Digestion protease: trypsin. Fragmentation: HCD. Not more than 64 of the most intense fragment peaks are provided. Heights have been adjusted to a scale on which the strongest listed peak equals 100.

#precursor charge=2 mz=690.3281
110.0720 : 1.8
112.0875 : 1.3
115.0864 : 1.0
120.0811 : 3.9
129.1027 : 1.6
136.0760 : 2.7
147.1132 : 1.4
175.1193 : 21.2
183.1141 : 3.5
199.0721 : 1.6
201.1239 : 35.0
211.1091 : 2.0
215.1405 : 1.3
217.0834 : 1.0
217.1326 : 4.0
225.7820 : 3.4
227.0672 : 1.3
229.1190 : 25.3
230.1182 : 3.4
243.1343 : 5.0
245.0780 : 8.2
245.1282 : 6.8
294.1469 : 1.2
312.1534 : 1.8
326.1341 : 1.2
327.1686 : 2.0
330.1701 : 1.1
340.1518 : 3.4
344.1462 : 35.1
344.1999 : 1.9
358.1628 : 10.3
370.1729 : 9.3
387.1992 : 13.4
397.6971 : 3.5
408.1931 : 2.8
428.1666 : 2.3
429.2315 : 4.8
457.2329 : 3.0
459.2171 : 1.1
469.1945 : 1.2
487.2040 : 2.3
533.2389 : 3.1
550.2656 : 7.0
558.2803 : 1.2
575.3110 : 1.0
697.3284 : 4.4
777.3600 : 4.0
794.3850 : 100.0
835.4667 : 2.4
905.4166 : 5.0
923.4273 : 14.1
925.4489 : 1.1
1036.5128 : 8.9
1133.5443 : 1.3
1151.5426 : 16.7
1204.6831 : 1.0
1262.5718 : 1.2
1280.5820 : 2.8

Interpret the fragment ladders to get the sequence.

The 2+ precursor at m/z 690.3281 corresponds to a neutral mass of 1378.642 Da.

Reading the y ions from the C-terminus, with water plus a proton (19.018) as the start:
y1 175.1193: +156.1015 = R
y3 387.1992: +212.0799 = a gap that could be D + P
y4 550.2656: +163.0664 = Y
y5 697.3284: +147.0628 = F
y6 794.3850: +97.0566 = P
y7 923.4273: +129.0423 = E
y8 1036.5128: +113.0855 = L/I
y9 1151.5426: +115.0298 = D
y10 1280.5820: +129.0394 = E
Taking the last y ion from MH+ leaves 99.07 = V

Stepping through the b ions from the N-terminus, beginning from a proton (1.007):
b2 229.1190: +228.1117 = a gap that could be D + L/I, or E + V, or M + P
b3 344.1462: +115.0272 = D
b4 457.2329: +113.0867 = L/I

Result: VEDLEPFY(212.0799 Da)R, incomplete where a mass is shown. L is written for L/I.

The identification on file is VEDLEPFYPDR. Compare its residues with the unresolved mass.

The gap of 212.0799 is PD, calculated 212.080.
The peptide's calculated mass is 1378.640 Da.

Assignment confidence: high
Assigned peaks: 112.0875 (imm(R-NH3)) | 120.0811 (imm(F)) | 136.0760 (imm(Y)) | 175.1193 (y1) | 201.1239 (a2) | 211.1091 (b2-H2O) | 215.1405 (internal LE-CO) | 217.0834 (internal ED-CO) | 217.1326 (internal PF-CO) | 227.0672 (internal ED-H2O) | 229.1190 (b2) | 243.1343 (internal LE) | 245.0780 (internal ED) | 245.1282 (internal PF) | 326.1341 (b3-H2O) | 340.1518 (internal EDL-H2O) | 344.1462 (b3) | 358.1628 (internal EDL) | 370.1729 (y3-NH3) | 387.1992 (y3) | 397.6971 (y6++) | 408.1931 (internal PFY) | 457.2329 (b4) | 487.2040 (internal EDLE) | 533.2389 (y4-NH3) | 550.2656 (y4) | 697.3284 (y5) | 777.3600 (y6-NH3) | 794.3850 (y6) | 905.4166 (y7-H2O) | 923.4273 (y7) | 1036.5128 (y8) | 1151.5426 (y9) | 1262.5718 (y10-H2O) | 1280.5820 (y10)